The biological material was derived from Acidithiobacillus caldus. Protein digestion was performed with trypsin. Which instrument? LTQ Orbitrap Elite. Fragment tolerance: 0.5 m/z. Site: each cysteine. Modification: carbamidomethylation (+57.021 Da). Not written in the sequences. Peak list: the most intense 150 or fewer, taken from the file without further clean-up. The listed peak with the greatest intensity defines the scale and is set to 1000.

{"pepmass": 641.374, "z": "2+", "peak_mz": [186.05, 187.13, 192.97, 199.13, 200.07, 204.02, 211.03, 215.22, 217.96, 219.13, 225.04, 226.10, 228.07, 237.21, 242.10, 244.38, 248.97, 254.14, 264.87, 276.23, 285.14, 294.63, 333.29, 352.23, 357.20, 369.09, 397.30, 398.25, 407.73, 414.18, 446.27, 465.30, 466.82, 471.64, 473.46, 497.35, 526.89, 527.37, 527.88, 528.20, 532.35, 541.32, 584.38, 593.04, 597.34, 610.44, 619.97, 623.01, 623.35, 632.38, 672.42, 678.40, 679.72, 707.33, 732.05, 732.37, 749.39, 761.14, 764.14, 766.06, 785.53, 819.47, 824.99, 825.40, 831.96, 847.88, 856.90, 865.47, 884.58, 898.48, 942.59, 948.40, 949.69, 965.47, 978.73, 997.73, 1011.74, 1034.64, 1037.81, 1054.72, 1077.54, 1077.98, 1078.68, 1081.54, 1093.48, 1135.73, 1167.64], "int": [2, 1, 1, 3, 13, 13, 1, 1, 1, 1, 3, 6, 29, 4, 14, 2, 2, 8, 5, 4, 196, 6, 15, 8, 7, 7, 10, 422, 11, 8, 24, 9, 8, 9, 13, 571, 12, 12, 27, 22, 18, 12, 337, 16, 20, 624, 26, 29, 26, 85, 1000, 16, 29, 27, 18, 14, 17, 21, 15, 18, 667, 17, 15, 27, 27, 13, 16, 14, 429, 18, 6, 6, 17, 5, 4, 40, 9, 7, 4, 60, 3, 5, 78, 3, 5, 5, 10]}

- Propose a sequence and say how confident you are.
  (+43.01)-AIGLVLPELEGK
How sure: 0.90
Other candidates: none in contention

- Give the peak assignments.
  228.07  b2
285.14  b3
398.25  b4
446.27  y4
497.35  b5
527.88  y10(2+)
584.38  y11(2+)
610.44  b6
632.38  prec-H2O(2+)
672.42  y6
785.53  y7
884.58  y8
997.73  y9
1054.72  y10
1078.68  b10

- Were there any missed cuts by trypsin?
  No missed sites.

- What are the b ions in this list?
  b2, b3, b4, b5, b6 and b10.

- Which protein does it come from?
  Type I glyceraldehyde-3-phosphate dehydrogenase (BAE27_14765, A0A1E7YJ75), residues 219 to 230 (not unique: other genes encoding it, 1).

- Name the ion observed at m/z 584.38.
  At m/z 584.38: y11(2+), corresponding to the last 11 residues (IGLVLPELEGK), charge 2+.